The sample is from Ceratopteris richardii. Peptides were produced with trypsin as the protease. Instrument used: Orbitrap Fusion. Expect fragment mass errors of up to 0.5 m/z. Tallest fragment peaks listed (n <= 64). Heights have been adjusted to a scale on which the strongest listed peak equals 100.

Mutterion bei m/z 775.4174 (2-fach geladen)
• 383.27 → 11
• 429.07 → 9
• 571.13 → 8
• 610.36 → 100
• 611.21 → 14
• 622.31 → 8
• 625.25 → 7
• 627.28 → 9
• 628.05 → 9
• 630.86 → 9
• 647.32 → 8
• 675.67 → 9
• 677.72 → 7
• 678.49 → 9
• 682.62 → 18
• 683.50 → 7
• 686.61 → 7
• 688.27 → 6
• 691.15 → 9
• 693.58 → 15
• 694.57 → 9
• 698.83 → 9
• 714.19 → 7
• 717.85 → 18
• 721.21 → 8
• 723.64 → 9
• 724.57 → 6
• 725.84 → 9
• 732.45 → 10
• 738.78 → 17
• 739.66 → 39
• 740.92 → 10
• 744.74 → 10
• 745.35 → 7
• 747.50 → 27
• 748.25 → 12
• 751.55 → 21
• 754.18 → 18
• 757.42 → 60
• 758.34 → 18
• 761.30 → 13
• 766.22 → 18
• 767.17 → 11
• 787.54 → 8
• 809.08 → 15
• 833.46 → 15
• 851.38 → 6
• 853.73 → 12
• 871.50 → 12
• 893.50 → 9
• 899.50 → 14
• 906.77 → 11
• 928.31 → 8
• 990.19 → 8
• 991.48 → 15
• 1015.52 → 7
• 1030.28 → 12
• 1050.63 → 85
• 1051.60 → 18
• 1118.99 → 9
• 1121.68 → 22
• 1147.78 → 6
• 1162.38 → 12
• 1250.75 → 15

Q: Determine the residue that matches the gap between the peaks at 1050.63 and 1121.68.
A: A difference of 71.05 is observed; it matches alanine (A), residue mass 71.04.

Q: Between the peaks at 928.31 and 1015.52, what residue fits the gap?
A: For a gap of 87.21, the match is serine (S), with residue mass 87.03.

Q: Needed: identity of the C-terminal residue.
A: K, lysine.

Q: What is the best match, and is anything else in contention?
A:
1) DAIEAPFLASYKPK - high, 99%

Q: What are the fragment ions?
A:
- y9, 1050.63
- y10, 1121.68
- y9 13C, 1051.60
- y12 2+, 682.62
- y11, 1250.75
- y6, 693.58
- b4, 429.07
- y5, 622.31
- b9, 928.31
- b10, 1015.52

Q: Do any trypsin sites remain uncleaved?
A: Zero.

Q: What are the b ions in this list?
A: b4, b9 and b10.